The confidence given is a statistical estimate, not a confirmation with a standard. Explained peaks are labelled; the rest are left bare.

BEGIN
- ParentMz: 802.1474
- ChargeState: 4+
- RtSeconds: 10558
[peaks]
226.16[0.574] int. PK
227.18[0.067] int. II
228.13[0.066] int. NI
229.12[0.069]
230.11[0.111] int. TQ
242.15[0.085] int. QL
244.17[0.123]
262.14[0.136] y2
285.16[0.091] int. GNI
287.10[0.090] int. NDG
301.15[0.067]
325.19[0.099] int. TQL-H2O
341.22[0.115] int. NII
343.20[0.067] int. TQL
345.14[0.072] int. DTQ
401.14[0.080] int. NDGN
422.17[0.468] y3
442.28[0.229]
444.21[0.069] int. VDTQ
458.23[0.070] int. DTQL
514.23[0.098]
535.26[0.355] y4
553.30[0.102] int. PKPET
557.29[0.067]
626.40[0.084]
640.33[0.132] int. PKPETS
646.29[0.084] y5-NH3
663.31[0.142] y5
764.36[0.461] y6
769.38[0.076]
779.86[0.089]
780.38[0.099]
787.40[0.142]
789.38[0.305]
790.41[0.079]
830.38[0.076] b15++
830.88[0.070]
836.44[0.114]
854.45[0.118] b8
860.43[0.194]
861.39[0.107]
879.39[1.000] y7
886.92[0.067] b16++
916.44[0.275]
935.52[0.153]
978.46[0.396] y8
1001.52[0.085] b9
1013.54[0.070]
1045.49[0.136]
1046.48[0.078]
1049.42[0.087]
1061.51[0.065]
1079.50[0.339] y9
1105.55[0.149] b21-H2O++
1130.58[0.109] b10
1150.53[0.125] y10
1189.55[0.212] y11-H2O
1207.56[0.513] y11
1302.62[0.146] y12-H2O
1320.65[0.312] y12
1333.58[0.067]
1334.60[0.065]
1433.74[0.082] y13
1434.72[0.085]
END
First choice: LTPKPETSFEENDGNIILGATVDTQLC[+57.0215]DK - 99%
Modifications: carbamidomethylation on C27
Calculated mass: 3204.5496 Da
Matched intensity: 70%
Bond coverage: 16 of 28
From protein: Liprin-beta-1 (PPFIBP1, Q86W92)
Taxon: Homo sapiens
Precursor neutral mass: 3204.560 Da

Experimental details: The sample analysed here came from Homo sapiens. Sample details: material: cell line; strain: OVCAR3. For digestion, trypsin was used. The method of fragmentation was HCD.